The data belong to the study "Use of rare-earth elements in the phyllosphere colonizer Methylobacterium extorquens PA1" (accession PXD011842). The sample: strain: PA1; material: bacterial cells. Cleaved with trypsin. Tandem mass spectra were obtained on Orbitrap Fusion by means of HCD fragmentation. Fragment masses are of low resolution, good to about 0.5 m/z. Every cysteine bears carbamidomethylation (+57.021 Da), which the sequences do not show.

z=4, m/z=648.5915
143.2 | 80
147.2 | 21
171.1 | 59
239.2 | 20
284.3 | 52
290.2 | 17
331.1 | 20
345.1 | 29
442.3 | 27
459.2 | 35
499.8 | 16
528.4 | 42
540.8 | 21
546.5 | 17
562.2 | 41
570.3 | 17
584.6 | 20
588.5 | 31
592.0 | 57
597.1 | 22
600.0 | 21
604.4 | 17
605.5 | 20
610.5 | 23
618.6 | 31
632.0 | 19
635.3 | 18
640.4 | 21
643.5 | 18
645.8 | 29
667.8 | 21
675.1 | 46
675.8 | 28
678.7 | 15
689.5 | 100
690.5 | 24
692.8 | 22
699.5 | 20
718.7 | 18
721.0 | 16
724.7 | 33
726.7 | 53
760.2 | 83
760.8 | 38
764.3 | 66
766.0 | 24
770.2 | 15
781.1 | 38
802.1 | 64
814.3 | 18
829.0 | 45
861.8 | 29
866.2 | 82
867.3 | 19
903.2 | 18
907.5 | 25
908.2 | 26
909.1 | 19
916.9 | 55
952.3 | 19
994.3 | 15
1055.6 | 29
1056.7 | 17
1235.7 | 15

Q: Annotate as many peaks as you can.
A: y1 +K 147.2, y3 +AL 331.1, y4 +Q 459.2, y5 +E 588.5, y6 +T 689.5, y19(3+) 675.1, y22(3+) +LTA 770.2, b2 +AV 171.1, b3 +L 284.3, b7 640.4, b15(2+) 760.2, b17(2+) +PD 866.2, b18(2+) +T 916.9, b19(2+) +A 952.3, b19(3+) 635.3, y4-NH3 442.3, y5-H2O 570.3, y10-H2O 1055.6, b18-H2O(2+) 907.5, a2 143.2, y6 iso1 690.5, y10-H2O iso1 1056.7

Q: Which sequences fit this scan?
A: {"AVLLTAAAQRHEAGEPDTATEQALK": 0.99}

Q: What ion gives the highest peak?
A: For m/z 689.5, the assignment is y6: the last 6 residues (TEQALK), charge 1+.

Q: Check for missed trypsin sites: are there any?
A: Cleavage did not occur after R10; the total is 1.